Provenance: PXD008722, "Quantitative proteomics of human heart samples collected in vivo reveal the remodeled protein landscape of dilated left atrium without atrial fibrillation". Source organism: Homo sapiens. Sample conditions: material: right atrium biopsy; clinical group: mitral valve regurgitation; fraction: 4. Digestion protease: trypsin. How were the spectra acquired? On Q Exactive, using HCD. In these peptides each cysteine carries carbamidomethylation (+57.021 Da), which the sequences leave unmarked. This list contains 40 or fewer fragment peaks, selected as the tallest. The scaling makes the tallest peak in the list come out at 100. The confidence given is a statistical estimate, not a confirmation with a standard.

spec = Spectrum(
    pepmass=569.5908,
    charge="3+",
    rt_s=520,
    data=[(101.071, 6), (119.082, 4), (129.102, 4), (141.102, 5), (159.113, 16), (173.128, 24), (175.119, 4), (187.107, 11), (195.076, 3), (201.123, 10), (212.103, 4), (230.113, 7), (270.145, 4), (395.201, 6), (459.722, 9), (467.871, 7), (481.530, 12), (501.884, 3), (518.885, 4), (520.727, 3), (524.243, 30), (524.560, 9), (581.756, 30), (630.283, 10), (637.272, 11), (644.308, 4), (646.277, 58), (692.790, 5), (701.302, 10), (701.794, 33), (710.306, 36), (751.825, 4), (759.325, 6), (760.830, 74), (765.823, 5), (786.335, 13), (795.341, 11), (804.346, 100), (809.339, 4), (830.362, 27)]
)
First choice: VSTQEDEEQENRSR
P(correct): 0.99
PTMs: none
Monoisotopic mass: 1705.7503 Da
Mass error: +0.1 ppm
Share of listed intensity explained: 75%
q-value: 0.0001
From protein: Myomesin-2 (MYOM2, P54296)
Residues: 75-88
Taxon: Homo sapiens
Observed mass: 1705.751 Da
Order not fixed by the main ion series: Q9-S13
Marked peaks:
804.346 y13++
760.830 y12++
646.277 y10++
710.306 y11++
701.794 y11-NH3++
524.243 y8++
581.756 y9++
159.113 a2
187.107 b2
795.341 y13-H2O++
637.272 y10-H2O++
701.302 y11-H2O++
459.722 y7++
230.113 int. TQ
101.071 immonium Q
395.201 y6++
270.145 b3-H2O
751.825 y12-H2O++
212.103 int. TQ-H2O
175.119 y1
644.308 y5-NH3